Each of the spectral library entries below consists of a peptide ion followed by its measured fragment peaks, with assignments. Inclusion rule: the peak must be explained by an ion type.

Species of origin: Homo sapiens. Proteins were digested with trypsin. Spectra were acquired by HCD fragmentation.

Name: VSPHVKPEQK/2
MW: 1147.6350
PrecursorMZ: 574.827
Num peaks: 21
110.073 12 H immonium
129.104 13 y1-H2O
130.088 8 y1-NH3
147.115 15 y1
159.115 18 a2
187.110 10 b2
235.122 100 internal PH
258.148 23 y2-NH3
275.174 17 y2
334.190 14 internal PHV
403.208 12 b4-H2O
421.224 17 b4
433.248 14 y7++
481.781 37 y8++
501.273 56 y4
520.294 14 b5
525.297 13 y9++
629.368 67 y5
728.443 68 y6
865.494 17 y7
962.559 14 y8
Match probability: 0.99

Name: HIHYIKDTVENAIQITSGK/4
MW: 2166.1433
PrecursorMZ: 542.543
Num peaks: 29
173.128 18 internal TV-CO
185.127 16 internal AI
186.123 19 y2-H2O
197.128 18 internal IT-H2O
201.123 14 internal TV
204.134 46 y2
214.154 13 internal IQ-CO
215.139 13 internal IT
223.155 66 a2
226.082 9 internal EN-H2O
229.118 8 internal VE
242.149 24 internal IQ
244.092 9 internal EN
251.150 72 b2
291.166 72 y3
301.129 12 internal HY
308.173 9 y6-H2O++
370.198 59 b3-H2O
374.203 8 y4-H2O
388.209 15 b3
392.213 97 y4
414.213 12 internal IHY
505.298 60 y5
551.271 30 b4
615.345 39 y6-H2O
616.330 100 y6-NH3
633.356 91 y6
664.357 42 b5
746.439 21 y7
Match probability: 0.99